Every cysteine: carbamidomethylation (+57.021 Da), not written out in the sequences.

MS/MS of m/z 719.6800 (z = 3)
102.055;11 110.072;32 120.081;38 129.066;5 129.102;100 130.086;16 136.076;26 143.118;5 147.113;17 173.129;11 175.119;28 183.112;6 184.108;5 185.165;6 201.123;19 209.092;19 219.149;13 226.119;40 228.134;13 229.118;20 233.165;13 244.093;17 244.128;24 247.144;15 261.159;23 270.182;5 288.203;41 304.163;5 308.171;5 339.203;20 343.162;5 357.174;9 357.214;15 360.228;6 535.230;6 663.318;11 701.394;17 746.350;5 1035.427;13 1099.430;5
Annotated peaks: y1 147.113; y2 261.159; y4 535.230; y5 663.318; y8 1099.430; b2 244.128; b3 357.214; y1-18 129.102; y1-17 130.086; b2-18 226.119; b3-18 339.203; int. NEV 343.162; int. INE 357.174; int. LFV 360.228; immonium E 102.055; immonium F 120.081
First choice: DKLFVINEVCEM[Oxidation]KNCNK
Chance of being right: 0.90
Modifications: oxidation on M12
Mass error: +5.4 ppm
Intensity explained: 50%
Bonds covered: 7 of 16
Protein's organism: Homo sapiens
Order not shown by the fragments: D1-K2, F4-V9, C10-M12, N14-C15

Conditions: Sample: Homo sapiens. Conditions of this sample: material: fibroblast cells; treatment: interleukin 1-beta; extract: nuclear protein fraction; method: data-dependent LC-MS/MS, Q Exactive, label-free. Enzyme used for proteolysis: trypsin. Precursors were fragmented using HCD.